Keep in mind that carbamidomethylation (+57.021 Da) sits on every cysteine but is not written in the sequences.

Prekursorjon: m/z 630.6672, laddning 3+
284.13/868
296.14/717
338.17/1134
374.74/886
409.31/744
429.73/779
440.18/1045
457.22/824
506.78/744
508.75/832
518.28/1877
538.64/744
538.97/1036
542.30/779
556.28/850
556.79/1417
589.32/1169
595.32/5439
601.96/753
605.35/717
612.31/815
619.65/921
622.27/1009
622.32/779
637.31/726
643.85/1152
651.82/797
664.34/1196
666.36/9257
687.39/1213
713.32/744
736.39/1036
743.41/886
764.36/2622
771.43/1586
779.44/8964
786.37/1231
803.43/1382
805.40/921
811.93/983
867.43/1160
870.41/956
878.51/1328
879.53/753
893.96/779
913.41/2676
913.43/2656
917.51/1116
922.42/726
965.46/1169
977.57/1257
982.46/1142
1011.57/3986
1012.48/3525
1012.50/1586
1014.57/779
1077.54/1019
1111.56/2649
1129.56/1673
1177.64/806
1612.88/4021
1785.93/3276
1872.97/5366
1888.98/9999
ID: NYAGHLGAEVVIAYKER, probability 99%
Modified residues: none; Mass error: +0.1 ppm; Intensity explained: 39%; Backbone bonds with an ion: 8 of 16; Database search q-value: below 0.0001; Protein: ribose-phosphate diphosphokinase (D1631_02560, A0A3M7TBM9); Position in protein: 179-195; Protein's organism: Chryseobacterium nematophagum; Observed mass: 1888.980 Da
Labelled peaks: 666.36 -> y5; 779.44 -> y6; 595.32 -> y4; 1612.88 -> y15; 1012.48 -> b10; 913.41 -> b9; 1111.56 -> b11; 771.43 -> y14^2+; 878.51 -> y7; 977.57 -> y8; 589.32 -> y10^2+; 556.28 -> b11^2+; 457.22 -> b9^2+; 1177.64 -> y10; 713.32 -> b7

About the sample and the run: The analysed material came from Chryseobacterium nematophagum. The digestion used trypsin. The data come from timsTOF HT.